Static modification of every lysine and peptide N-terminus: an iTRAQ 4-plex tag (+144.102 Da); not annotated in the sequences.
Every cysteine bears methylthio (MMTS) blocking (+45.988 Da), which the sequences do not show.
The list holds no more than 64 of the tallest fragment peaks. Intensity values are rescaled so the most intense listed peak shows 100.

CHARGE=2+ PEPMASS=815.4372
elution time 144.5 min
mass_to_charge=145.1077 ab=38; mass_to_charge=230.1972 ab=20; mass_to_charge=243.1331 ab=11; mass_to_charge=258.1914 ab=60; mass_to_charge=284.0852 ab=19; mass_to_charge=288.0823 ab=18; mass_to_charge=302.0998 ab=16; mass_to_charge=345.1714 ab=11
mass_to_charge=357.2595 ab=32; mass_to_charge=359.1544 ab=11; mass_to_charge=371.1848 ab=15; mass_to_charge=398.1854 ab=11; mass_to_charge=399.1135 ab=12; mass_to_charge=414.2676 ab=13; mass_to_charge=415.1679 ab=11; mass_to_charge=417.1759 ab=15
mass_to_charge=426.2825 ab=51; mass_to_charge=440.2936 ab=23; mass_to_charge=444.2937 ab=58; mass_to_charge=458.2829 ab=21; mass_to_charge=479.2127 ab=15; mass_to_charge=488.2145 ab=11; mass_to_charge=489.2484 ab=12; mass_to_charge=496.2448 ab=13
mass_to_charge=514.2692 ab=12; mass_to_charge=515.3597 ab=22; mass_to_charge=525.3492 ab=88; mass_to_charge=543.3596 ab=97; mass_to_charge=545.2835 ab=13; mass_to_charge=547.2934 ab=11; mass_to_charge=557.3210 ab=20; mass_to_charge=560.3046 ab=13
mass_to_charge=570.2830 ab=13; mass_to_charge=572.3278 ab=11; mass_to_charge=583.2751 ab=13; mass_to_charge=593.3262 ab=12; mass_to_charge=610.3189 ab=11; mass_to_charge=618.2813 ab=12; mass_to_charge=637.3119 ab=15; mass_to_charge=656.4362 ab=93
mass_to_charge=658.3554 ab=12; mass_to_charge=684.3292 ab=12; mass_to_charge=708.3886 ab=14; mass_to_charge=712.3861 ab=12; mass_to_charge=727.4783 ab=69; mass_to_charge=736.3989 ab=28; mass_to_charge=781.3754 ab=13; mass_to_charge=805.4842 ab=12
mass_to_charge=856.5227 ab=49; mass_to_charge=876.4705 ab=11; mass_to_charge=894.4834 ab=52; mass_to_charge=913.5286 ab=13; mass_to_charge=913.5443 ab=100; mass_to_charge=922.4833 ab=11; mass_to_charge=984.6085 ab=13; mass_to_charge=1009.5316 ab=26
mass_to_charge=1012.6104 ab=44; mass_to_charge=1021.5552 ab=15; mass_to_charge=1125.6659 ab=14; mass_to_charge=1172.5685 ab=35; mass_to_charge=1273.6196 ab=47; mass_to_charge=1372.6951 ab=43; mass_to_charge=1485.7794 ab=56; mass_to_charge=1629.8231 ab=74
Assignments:
1273.6196 → y13
1372.6951 → y14 +V
258.1914 → b1 +L
357.2595 → b2 +V
444.2937 → b3 +S
543.3596 → b4 +V
656.4362 → b5 +L
727.4783 → b6 +A
856.5227 → b7 +E
913.5443 → b8 +G
1012.6104 → b9 +V
302.0998 → y3-NH3
426.2825 → b3-H2O
525.3492 → b4-H2O
230.1972 → a1
243.1331 → int. IE
145.1077 → intact tag
Best candidate: LVSVLAEGVIEGDNA (high, 98%)
PTMs: only the fixed ones | Chemical formula: C68[13C]3H120N17[15N]O25 | Error: -8.9 ppm | Bond coverage: 9 of 14 | Source protein: Small ribosomal subunit protein uS17 (rpsQ, B5ELY8) | Location: 77-91 | Measured neutral mass: 1628.860 Da | Stretches of unproven order: I10-A15

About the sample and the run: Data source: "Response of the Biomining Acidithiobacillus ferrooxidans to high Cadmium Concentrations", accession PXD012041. Origin (species): Acidithiobacillus ferrooxidans ATCC 53993. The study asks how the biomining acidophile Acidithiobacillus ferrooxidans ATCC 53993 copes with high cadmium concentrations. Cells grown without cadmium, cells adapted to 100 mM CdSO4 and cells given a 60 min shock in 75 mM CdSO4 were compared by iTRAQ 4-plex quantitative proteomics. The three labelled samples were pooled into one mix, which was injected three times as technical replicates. Sample conditions: strain: ATCC 53993; material: cells; itraq mix: control (114), adapted to 100 mM CdSO4 (115), 60 min shock in 75 mM CdSO4 (116). Digestion: trypsin. Instrument = TripleTOF 5600.